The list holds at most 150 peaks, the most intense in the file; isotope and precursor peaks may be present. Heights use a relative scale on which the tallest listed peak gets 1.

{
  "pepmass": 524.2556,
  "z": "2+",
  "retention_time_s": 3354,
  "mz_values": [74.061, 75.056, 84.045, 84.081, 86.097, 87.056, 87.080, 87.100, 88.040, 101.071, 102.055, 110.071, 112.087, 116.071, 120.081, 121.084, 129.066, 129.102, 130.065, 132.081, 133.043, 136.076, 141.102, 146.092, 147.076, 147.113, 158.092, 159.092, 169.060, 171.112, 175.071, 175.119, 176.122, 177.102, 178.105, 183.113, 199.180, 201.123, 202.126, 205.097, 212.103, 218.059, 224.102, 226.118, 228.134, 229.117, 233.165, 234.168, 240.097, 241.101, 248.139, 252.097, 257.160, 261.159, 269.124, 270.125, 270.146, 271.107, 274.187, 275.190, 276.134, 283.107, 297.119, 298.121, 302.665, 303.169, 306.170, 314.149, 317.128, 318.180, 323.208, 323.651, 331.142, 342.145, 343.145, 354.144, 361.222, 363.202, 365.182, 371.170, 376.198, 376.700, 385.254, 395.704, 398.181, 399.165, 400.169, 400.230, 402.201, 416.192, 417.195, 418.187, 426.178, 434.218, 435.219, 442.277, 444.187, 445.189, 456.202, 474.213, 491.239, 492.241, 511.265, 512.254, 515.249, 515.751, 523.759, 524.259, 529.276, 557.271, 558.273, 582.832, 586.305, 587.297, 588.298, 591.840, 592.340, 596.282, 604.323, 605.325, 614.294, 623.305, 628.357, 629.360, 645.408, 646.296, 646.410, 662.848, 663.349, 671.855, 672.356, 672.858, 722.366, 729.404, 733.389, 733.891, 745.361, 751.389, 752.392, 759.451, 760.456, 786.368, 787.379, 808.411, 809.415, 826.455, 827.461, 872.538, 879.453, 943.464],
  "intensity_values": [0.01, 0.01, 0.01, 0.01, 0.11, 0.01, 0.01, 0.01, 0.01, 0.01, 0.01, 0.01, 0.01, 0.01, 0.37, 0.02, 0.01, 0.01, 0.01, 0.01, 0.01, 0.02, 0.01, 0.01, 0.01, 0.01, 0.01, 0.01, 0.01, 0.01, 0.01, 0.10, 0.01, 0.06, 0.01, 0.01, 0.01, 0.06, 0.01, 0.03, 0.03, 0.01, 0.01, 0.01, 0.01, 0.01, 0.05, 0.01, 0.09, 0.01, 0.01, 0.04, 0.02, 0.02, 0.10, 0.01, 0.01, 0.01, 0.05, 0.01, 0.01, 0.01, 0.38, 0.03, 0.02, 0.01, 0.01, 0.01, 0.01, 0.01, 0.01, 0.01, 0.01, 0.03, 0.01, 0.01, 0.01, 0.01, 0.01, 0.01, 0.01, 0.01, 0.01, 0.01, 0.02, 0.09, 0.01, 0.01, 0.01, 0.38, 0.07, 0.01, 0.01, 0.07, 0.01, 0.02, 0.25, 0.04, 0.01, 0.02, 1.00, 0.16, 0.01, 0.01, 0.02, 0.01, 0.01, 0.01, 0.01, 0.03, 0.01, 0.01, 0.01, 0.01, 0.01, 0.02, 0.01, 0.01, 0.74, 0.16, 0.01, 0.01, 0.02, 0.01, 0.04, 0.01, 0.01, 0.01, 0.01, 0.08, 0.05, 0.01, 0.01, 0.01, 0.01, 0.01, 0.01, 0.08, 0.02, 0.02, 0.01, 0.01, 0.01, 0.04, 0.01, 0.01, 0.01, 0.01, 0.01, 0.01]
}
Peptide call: [Gln->pyro-Glu]-QGAGFLGC[Carbamidomethyl]VR (confidence 99%)
Modifications: cyclisation to pyroglutamate on the N-terminus and carbamidomethylation on C8
Molecular formula: C45H70N14O13S
Precursor error: -0.1 ppm
Intensity explained: 84%
Bonds covered: 8 of 9
Measured neutral mass: 1046.497 Da
Residues whose order the peaks leave open: Q1-G2
Peaks accounted for:
a1+ 84.045
Imm-L/I 86.097
Imm-L/I iso1 87.100
Imm-Q 101.071
Imm-R-NH3 112.087
Imm-F 120.081
Imm-F iso1 121.084
int. GA 129.066
Imm-C(cam) 133.043
y1-NH3+ 158.092
b2+ 169.060
int. LG 171.112
y1+ 175.119
y1+ iso1 176.122
int. GF-CO 177.102
int. GF-CO iso1 178.105
int. GF 205.097
a3+ 212.103
int. GC[Carbamidomethyl] 218.059
int. FL-CO 233.165
int. FL-CO iso1 234.168
b3+ 240.097
b3+ iso1 241.101
y2-NH3+ 257.160
int. FL 261.159
a4+ 269.124
a4+ iso1 270.125
y2+ 274.187
y2+ iso1 275.190
int. AGF 276.134
b4+ 297.119
b4+ iso1 298.121
y5++ 302.665
y5++ iso1 303.169
int. GC[Carbamidomethyl]V 317.128
int. GFL 318.180
int. LGC[Carbamidomethyl] 331.142
y6++ 376.198
y6++ iso1 376.700
a5+ 416.192
a5+ iso1 417.195
b5-H2O+ 426.178
y3+ 434.218
y3+ iso1 435.219
b5+ 444.187
b5+ iso1 445.189
y4-NH3+ 474.213
y4+ 491.239
y4+ iso1 492.241
prec-H2O++ 515.249
prec-H2O++ iso1 515.751
a6+ 529.276
b6+ 557.271
b6+ iso1 558.273
y5-NH3+ 587.297
y5-NH3+ iso1 588.298
b7-H2O+ 596.282
y5+ 604.323
y5+ iso1 605.325
b7+ 614.294
y6+ 751.389
y6+ iso1 752.392
y7+ 808.411
y7+ iso1 809.415
y8+ 879.453
Likely also present: DLC[Carbamidomethyl]TRVPTWGPLR, charge 3, m/z 524.28; its peaks: b2+ 229.117, y3+ 385.254, y4+ 442.277, y5+ 628.357, b5+ 646.296, y6+ 729.404, b6+ 745.361, y7+ 826.455, b8+ 943.464

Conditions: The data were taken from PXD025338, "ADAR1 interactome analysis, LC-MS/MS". The biological material was derived from Homo sapiens. The proteins were cleaved with trypsin. Fragment spectra were generated by HCD and measured on Q Exactive.